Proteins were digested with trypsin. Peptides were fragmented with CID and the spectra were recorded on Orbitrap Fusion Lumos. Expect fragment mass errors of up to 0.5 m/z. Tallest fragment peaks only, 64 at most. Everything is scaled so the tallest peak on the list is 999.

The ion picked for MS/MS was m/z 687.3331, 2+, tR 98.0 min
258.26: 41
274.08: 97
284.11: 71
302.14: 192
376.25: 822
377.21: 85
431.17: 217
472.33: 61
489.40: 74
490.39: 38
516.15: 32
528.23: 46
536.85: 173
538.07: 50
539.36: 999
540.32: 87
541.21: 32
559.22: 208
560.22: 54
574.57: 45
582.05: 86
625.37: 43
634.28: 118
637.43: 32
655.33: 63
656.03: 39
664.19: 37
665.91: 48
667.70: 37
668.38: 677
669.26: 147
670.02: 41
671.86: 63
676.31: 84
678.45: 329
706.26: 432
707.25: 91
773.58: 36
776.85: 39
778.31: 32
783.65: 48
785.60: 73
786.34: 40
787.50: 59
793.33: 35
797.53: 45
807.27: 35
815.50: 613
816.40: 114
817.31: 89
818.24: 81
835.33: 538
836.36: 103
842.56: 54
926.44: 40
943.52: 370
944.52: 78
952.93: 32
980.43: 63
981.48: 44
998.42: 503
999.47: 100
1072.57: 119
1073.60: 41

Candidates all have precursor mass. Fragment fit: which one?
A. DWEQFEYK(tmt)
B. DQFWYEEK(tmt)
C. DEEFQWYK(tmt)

Which one? A, DWEQFEYK(tmt). b and y ions matched in the spectrum: 14 for A, 4 for B and 4 for C.

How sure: 0.99
Annotated peaks: y2 at 539.36 | y1 at 376.25 | y3 at 668.38 | y4 at 815.50 | b6 at 835.33 | b7 at 998.42 | b5 at 706.26 | y5 at 943.52 | parent-H2O++ at 678.45 | b3 at 431.17 | b4 at 559.22 | b2 at 302.14 | y6++ at 536.85 | y3 iso1 at 669.26 | y6 at 1072.57 | y4 iso1 at 816.40 | b6 iso1 at 836.36 | b7 iso1 at 999.47 | a2 at 274.08 | b5 iso1 at 707.25 | y2 iso1 at 540.32 | y1 iso1 at 377.21 | y5 iso1 at 944.52 | b2-H2O at 284.11 | b7-H2O at 980.43 | y5++ at 472.33 | b4 iso1 at 560.22 | y4-H2O at 797.53 | y6 iso1 at 1073.60 | y5-NH3 at 926.44